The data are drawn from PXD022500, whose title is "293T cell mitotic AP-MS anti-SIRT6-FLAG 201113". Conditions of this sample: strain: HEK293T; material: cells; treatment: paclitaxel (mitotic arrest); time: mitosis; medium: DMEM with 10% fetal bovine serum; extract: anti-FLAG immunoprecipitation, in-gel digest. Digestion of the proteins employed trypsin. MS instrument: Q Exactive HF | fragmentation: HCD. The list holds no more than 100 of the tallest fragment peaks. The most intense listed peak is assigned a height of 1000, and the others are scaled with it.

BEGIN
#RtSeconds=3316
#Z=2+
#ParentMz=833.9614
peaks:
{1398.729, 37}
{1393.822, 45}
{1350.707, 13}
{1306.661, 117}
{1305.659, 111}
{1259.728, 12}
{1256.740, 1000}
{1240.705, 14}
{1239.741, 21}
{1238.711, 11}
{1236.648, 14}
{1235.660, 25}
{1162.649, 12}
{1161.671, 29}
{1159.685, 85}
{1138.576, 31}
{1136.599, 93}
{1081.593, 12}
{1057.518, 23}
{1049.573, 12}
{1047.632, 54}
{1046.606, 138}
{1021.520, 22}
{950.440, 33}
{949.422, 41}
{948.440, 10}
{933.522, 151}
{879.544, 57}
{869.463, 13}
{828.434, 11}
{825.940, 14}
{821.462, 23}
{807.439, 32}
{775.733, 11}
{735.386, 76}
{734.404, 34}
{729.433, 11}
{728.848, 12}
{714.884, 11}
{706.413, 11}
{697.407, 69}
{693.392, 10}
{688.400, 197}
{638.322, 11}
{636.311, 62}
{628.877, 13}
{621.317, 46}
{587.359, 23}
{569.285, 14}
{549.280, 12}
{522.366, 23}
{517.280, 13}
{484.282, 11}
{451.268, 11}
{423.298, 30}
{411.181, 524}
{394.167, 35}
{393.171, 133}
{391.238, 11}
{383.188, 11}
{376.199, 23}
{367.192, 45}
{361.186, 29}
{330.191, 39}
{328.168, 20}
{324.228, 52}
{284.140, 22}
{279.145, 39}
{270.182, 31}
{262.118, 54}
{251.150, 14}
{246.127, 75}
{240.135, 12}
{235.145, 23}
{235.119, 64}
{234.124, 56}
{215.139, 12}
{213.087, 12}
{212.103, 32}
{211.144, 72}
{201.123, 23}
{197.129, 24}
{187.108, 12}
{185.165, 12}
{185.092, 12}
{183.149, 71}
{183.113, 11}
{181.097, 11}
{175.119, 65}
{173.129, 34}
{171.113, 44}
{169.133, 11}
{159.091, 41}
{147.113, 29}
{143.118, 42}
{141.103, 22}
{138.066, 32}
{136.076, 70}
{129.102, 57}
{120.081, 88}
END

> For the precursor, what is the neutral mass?
Subtract 1.00728 from the m/z and multiply the result by 2: 1665.908 Da.

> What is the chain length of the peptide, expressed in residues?
14 amino acid residues.

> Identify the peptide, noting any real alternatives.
{"C(cam)LHPLLVVVSC(cam)LTR": 0.99}

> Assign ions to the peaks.
1256.740  y11+
411.181  b3+
688.400  y12-H2O++
933.522  y8+
1046.606  y9+
393.171  b3-H2O+
1159.685  y10+
735.386  y6+
246.127  a2+
211.144  PL internal
183.149  PL-CO internal
697.407  y12++
175.119  y1+
235.119  HP internal
636.311  y5+
324.228  PLL internal
621.317  b5+
1393.822  y12+
734.404  b6+
423.298  PLLV internal
197.129  LT-H2O internal
522.366  PLLVV internal
251.150  LH internal
628.877  y11++
187.108  VS internal
549.280  y4+
215.139  LT internal
383.188  a3+
1238.711  y11-H2O+

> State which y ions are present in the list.
y1, y4, y5, y6, y8, y9, y10, y11 and y12.

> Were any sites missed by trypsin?
None.